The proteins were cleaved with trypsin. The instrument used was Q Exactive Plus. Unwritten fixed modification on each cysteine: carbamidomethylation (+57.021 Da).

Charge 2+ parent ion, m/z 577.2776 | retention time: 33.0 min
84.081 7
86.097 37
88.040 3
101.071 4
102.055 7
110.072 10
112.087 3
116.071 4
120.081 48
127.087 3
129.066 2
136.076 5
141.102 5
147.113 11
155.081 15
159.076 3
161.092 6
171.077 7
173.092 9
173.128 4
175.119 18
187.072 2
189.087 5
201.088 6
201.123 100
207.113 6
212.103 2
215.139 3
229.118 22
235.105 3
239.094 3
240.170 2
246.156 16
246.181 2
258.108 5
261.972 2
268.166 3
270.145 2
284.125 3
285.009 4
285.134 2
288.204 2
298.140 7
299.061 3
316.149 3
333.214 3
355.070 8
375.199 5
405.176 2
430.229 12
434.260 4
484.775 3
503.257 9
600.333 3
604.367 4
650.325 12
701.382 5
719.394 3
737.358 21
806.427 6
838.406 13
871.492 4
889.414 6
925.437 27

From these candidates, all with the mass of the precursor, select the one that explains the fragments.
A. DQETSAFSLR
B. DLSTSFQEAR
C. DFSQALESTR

Best fit: B

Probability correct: 0.99
Identified fragments: y1+ (175.119); y2+ (246.156); y3+ (375.199); y4+ (503.257); y5+ (650.325); y6+ (737.358); y7+ (838.406); y8+ (925.437); b2+ (229.118); b3+ (316.149); b3-H2O+ (298.140); a1+ (88.040); a2+ (201.123); internal ST-CO (161.092); internal ST-H2O (171.077); internal ST (189.087); internal QE (258.108); internal FQE (405.176); Imm-L/I (86.097); Imm-Q (101.071); Imm-E (102.055); Imm-R-NH3 (112.087); Imm-F (120.081)
Probably co-isolated: EAFSDGITSVK, charge 2, m/z 577.29; its peaks: y1+ (147.113); b2+ (201.088); y2+ (246.181); y3+ (333.214); y4+ (434.260); y6+ (604.367); y7+ (719.394); y8+ (806.427)